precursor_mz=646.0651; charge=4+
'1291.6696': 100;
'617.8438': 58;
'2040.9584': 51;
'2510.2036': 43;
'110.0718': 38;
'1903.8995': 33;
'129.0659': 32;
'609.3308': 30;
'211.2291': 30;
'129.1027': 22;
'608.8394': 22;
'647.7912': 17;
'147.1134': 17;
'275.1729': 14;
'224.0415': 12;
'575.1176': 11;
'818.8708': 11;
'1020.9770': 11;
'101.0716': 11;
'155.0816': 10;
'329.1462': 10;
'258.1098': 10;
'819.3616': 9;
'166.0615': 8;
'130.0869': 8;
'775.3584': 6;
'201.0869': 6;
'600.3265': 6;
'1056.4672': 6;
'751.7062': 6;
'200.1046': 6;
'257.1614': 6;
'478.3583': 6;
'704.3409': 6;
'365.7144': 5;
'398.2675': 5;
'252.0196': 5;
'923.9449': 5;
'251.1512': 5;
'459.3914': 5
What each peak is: 101.0716 -> a2 | 110.0718 -> imm H | 129.0659 -> b2 | 129.1027 -> y1-H2O | 130.0869 -> y1-NH3 | 147.1134 -> y1 | 155.0816 -> internal GP | 200.1046 -> b3 | 201.0869 -> internal AE | 251.1512 -> internal IH | 257.1614 -> y2-H2O | 258.1098 -> internal QE | 275.1729 -> y2 | 329.1462 -> b4 | 647.7912 -> y12++ | 704.3409 -> y13++ | 751.7062 -> y21+++ | 775.3584 -> y7 | 818.8708 -> y15++ | 923.9449 -> y17++ | 1020.9770 -> y19++ | 1056.4672 -> y10 | 1903.8995 -> y18 | 2040.9584 -> y19 | 2510.2036 -> y24
Match: AGAEVIHGPLNDIHTSGHGGQEEQK
Reliability: near certain
Alternative assignments: none
Modifications: none | Molecular formula: C108H169N35O39 | Explained intensity: 55% | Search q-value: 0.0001 | Species: Bacillus subtilis | Measured neutral mass: 2580.231 Da | Order not shown by the fragments: V5-I6, P9-L10, N11-D12, H14-T15, S16-H18, G19-E23

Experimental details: Sample species: Bacillus subtilis subsp. subtilis str. 168. The sample: strain: 168. Digestion protease: trypsin. MS used: Q Exactive.